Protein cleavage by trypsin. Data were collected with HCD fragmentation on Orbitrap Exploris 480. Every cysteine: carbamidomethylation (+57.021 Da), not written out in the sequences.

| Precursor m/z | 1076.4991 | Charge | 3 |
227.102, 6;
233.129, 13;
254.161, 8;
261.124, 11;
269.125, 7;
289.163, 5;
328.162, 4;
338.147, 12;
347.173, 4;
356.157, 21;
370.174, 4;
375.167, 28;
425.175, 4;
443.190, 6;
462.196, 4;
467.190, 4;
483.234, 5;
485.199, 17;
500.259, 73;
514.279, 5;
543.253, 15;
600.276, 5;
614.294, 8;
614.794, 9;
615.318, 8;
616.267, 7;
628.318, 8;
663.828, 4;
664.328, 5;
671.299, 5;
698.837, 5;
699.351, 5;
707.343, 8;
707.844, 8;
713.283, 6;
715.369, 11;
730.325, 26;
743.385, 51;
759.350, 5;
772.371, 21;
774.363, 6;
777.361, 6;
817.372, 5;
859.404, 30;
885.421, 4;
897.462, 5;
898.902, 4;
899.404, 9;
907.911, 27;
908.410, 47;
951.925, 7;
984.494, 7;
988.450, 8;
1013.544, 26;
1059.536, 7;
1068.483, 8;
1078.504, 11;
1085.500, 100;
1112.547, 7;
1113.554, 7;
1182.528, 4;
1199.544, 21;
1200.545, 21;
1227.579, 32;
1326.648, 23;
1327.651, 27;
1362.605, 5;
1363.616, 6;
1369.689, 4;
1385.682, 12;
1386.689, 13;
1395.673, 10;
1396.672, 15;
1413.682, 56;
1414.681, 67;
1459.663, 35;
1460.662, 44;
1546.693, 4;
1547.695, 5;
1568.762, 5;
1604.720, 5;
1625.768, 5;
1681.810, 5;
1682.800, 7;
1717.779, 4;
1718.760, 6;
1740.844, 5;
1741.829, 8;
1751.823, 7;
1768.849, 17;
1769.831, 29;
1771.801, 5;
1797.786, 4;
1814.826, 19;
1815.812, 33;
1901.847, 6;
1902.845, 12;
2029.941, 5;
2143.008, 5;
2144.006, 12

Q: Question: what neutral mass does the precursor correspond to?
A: 3226.475 Da, from (m/z − 1.00728) × 3.

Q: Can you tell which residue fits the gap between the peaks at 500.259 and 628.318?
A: With a residue mass of 128.059, glutamine (Q) matches the gap of 128.059.

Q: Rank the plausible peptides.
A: RPPYTQPGSQDVSPGGGSPYNPESGSQPNNR
Probability correct: 0.99

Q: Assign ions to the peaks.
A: int. PE = 227.102; int. PY-CO = 233.129; b2 = 254.161; int. PY = 261.124; int. PGGG = 269.125; y2 = 289.163; int. PGGGS = 356.157; int. QPGS = 370.174; int. PYN = 375.167; int. SPYN = 462.196; y4-NH3 = 483.234; int. PGSQD = 485.199; y4 = 500.259; b4 = 514.279; y10^2 = 543.253; y11^2 = 600.276; b11^2 = 614.294; b11^2 iso1 = 614.794; y5 = 628.318; b12^2 = 663.828; b12^2 iso1 = 664.328; b13-NH3^2 = 698.837; b13^2 = 707.343; b13^2 iso1 = 707.844; b6 = 743.385; y7 = 772.371; y8 = 859.404; b8 = 897.462; y18-H2O^2 = 898.902; y18-NH3^2 = 899.404; y18^2 = 907.911; y18^2 iso1 = 908.410; b9 = 984.494; y9 = 988.450; y10-NH3 = 1068.483; y10 = 1085.500; b10 = 1112.547; b10 iso1 = 1113.554; y11-NH3 = 1182.528; y11 = 1199.544; y11 iso1 = 1200.545; b11 = 1227.579; b12 = 1326.648; b12 iso1 = 1327.651; y12 = 1362.605; y12 iso1 = 1363.616; a13 = 1385.682; a13 iso1 = 1386.689; b13-H2O = 1395.673; b13-H2O iso1 = 1396.672; b13 = 1413.682; b13 iso1 = 1414.681; y13 = 1459.663; y13 iso1 = 1460.662; y14 = 1546.693; y14 iso1 = 1547.695; b17 = 1681.810; b17 iso1 = 1682.800; y18-NH3 = 1797.786; y18 = 1814.826; y19 = 1901.847; y19 iso1 = 1902.845; b21 = 2143.008

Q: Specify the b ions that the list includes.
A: b2, b4, b6, b8, b9, b10, b11, b12, b13, b17 and b21.